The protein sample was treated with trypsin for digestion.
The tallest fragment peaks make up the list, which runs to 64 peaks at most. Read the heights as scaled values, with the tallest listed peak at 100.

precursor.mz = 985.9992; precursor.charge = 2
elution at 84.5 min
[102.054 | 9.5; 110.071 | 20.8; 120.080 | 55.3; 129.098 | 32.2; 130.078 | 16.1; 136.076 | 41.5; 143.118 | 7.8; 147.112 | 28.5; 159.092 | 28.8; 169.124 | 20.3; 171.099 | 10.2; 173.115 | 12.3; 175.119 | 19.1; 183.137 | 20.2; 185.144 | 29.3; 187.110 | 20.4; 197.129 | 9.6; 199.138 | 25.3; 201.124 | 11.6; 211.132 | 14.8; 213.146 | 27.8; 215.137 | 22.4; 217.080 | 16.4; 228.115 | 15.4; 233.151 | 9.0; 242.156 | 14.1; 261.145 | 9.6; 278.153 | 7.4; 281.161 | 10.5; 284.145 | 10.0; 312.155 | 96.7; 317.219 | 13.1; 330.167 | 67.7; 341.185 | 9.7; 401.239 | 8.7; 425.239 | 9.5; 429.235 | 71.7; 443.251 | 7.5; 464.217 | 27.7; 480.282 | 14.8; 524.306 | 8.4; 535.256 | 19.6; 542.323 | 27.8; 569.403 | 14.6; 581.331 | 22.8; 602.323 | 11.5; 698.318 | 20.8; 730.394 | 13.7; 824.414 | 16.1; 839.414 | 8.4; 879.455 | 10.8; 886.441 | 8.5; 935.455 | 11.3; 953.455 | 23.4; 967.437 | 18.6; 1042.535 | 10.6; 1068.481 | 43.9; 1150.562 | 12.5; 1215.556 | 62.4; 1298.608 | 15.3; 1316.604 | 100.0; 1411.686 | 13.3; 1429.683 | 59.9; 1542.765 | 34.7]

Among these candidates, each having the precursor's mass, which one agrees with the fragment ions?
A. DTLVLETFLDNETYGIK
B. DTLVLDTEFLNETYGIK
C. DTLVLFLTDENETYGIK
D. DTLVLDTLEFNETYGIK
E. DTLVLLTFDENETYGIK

Choose E, DTLVLLTFDENETYGIK.

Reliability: 0.99
Peak labels:
* 102.054 = E immonium
* 120.080 = F immonium
* 136.076 = Y immonium
* 147.112 = y1+
* 197.129 = internal TL-H2O
* 215.137 = internal TL
* 217.080 = b2+
* 312.155 = b3-H2O+
* 317.219 = y3+
* 330.167 = b3+
* 401.239 = a4+
* 429.235 = b4+
* 480.282 = y4+
* 524.306 = b5-H2O+
* 542.323 = b5+
* 581.331 = y5+
* 824.414 = y7+
* 935.455 = y8-H2O+
* 953.455 = y8+
* 1068.481 = y9+
* 1215.556 = y10+
* 1298.608 = y11-H2O+
* 1316.604 = y11+
* 1411.686 = y12-H2O+
* 1429.683 = y12+
* 1542.765 = y13+